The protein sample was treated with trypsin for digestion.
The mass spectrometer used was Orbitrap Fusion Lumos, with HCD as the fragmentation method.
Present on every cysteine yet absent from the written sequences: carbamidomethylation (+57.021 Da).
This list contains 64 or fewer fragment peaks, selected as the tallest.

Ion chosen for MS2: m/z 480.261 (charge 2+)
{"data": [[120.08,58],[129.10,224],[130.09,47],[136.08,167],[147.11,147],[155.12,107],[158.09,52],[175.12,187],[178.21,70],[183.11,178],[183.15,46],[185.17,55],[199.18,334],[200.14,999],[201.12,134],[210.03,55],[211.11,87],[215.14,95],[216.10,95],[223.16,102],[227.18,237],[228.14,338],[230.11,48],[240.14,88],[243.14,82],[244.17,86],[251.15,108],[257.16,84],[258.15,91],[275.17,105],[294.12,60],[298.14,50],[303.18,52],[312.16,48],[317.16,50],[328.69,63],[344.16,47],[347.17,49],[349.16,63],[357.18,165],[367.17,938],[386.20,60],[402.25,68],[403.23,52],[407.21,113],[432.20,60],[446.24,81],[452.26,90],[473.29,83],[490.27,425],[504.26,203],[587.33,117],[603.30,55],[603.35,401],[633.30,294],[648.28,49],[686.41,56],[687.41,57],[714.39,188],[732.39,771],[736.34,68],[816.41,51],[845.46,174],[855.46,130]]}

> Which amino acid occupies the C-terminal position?
Lysine, i.e. K.

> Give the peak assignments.
129.10 [y1-H2O]; 130.09 [y1-NH3]; 147.11 [y1]; 183.11 [internal-IS-H2O]; 200.14 [a2]; 201.12 [internal-IS]; 211.11 [b2-NH3]; 215.14 [internal-LE-CO]; 216.10 [internal-SQ]; 228.14 [b2]; 243.14 [internal-LE]; 257.16 [y2-H2O]; 258.15 [y2-NH3]; 275.17 [y2]; 344.16 [internal-SQQ]; 357.18 [b3]; 386.20 [y3-NH3]; 403.23 [y3]; 490.27 [y4]; 603.35 [y5]; 714.39 [y6-H2O]; 732.39 [y6]

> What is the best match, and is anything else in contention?
- NLEISQQK: firm